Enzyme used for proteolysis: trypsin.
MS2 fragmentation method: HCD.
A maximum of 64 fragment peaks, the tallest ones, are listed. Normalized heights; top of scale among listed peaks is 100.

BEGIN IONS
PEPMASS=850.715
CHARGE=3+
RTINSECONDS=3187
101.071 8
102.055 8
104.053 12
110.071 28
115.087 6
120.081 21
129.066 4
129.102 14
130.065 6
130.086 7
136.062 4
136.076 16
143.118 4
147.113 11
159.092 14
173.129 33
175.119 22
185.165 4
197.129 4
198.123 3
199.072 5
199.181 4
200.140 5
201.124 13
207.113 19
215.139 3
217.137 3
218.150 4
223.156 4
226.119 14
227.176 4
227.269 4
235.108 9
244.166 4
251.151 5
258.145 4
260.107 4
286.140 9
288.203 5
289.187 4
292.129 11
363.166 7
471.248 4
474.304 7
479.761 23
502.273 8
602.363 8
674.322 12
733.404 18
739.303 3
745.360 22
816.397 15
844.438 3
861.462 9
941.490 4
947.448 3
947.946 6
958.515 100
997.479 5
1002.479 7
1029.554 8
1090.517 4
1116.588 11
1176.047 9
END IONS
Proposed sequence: SFGAM[Oxidation]QTFNSSEMSAPQMQSVLR
Probability correct: 40%
Also possible: SFGSMQTFNSSEMSAPQMQSVLR, 35%; SFGAMQTFNSSEM[Oxidation]SAPQMQSVLR, 10%
Annotation for the leading candidate: 101.07 Imm-Q, 102.06 Imm-E, 104.05 Imm-M, 120.08 Imm-F, 129.07 internal GA, 175.12 y1+, 198.12 internal PQ-CO, 207.11 a2+, 226.12 internal PQ, 235.11 b2+, 260.11 internal QM, 288.20 y2+, 292.13 b3+, 363.17 b4+, 471.25 y8-NH3++, 474.30 y4+, 479.76 y8++, 602.36 y5+, 733.40 y6+, 739.30 b7+, 844.44 y7-NH3+, 861.46 y7+, 941.49 y8-NH3+, 947.95 y17-H2O++, 958.52 y8+, 1029.55 y9+, 1116.59 y10+